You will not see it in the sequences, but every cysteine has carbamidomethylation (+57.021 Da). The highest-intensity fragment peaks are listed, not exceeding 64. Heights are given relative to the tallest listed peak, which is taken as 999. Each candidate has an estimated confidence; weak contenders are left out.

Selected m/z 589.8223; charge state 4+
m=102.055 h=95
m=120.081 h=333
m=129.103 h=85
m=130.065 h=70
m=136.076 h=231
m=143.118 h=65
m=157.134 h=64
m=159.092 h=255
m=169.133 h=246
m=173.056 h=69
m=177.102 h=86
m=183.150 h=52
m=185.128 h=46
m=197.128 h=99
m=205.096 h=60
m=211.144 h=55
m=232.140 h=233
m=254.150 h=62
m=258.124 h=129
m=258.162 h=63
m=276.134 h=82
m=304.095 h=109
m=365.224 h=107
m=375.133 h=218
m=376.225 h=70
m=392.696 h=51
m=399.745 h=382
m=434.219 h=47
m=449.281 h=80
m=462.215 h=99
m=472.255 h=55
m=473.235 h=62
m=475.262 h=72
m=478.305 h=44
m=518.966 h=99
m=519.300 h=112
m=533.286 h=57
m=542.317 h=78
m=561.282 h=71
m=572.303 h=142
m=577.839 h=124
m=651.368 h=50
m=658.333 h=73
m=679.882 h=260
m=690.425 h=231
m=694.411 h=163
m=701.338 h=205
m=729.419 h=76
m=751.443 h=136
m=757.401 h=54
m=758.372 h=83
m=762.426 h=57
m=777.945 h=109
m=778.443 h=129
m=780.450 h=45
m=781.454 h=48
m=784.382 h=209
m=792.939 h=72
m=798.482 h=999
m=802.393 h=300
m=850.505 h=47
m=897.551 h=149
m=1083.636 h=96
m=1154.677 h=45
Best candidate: KQDTVETPVGFAWVPLLKDGR (prob. 99%)
Modifications: none; Formula: C108H170N28O31; Monoisotopic mass: 2355.2587 Da; Precursor mass error: +0.6 ppm; Bond coverage: 13 of 20; Protein: Dedicator of cytokinesis protein 11 (DOCK11, Q5JSL3); Residues: 747-767; Species: Homo sapiens; Stretches of unproven order: K1-T4, P15-L17, K18-D19, G20-R21
Peaks accounted for: y2 at 232.14, y4 at 475.26, y4^3 at 159.09, y7 at 798.48, y7^2 at 399.75, y8 at 897.55, y8^2 at 449.28, y9 at 1083.64, y9^2 at 542.32, y10 at 1154.68, y10^2 at 577.84, y11^2 at 651.37, y12^2 at 679.88, y13^2 at 729.42, y14^2 at 777.95, y14^3 at 518.97, b4 at 473.24, b5 at 572.30, b6 at 701.34, b7 at 802.39, y7-NH3 at 781.45, b2-H2O^2 at 120.08, b7-H2O at 784.38, b7-H2O^2 at 392.70, int(PV-CO) at 169.13, int(DG) at 173.06, int(GF-CO) at 177.10, int(PL-CO) at 183.15, int(PV) at 197.13, int(GF) at 205.10, int(PL) at 211.14, int(PVG) at 254.15, int(AW) at 258.12, int(GFA) at 276.13, int(GFAW) at 462.22, int(PVGFA) at 472.26, int(PVGFAW) at 658.33, immonium E at 102.06, y14^3 M+1 at 519.30, y14^2 M+1 at 778.44

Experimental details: Species: Homo sapiens. Sample conditions: extract: whole proteome; method: triplex SILAC (light/medium/heavy), basic reversed-phase fractionation, Q Exactive; silac mix: light DMSO, medium lenalidomide 1 uM, heavy lenalidomide 10 uM; fraction: 02. Proteolysis: trypsin. Precursor fragmentation: HCD.